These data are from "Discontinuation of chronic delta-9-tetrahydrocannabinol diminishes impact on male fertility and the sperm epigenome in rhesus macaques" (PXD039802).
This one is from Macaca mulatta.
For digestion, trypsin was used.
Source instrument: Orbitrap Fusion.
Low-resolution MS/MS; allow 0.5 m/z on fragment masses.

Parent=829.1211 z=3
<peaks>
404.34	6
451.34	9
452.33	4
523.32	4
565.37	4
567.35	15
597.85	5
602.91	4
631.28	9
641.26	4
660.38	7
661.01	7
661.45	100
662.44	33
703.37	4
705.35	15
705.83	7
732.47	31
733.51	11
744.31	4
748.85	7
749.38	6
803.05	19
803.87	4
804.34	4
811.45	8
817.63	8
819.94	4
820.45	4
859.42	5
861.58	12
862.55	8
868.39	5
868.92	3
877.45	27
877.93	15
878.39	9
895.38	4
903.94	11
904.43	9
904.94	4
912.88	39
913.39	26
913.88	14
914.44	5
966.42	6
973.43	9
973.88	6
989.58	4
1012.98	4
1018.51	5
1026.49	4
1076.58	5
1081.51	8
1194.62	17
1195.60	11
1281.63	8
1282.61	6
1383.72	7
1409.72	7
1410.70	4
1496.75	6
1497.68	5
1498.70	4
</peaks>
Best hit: (tmtpro)-IFSNEADLSGASQEAPLK(tmtpro) - confident, 99%
PTMs: a TMTpro tag on the N-terminus and a TMTpro tag on K18
Elemental formula: C97[13C]14H179N23[15N]4O36
Bond coverage: 12 of 17
Source protein: Alpha-1-antitrypsin (LOC701220, A0A5F8ANV5)
Organism: Macaca mulatta
Measured neutral mass: 2484.341 Da
Order taken from the database: I1-F2, S3-E5, G10-A11, P16-L17
Labelled peaks: y1 451.34 | b2 565.37 | y9 2+ 602.91 | y3 661.45 | y3 isotope 662.44 | b11 2+ 705.35 | y4 732.47 | y4 isotope 733.51 | b12 2+ 748.85 | y5 861.58 | y5 isotope 862.55 | b14-H2O 2+ 868.39 | b14 2+ 877.93 | b5 895.38 | b15-H2O 2+ 903.94 | b15 2+ 912.88 | b6 966.42 | y6 989.58 | y7 1076.58 | b7 1081.51 | b8 1194.62 | b8 isotope 1195.60 | b9 1281.63 | b9 isotope 1282.61 | b11 1409.72 | b11 isotope 1410.70 | b12 1496.75 | b12 isotope 1497.68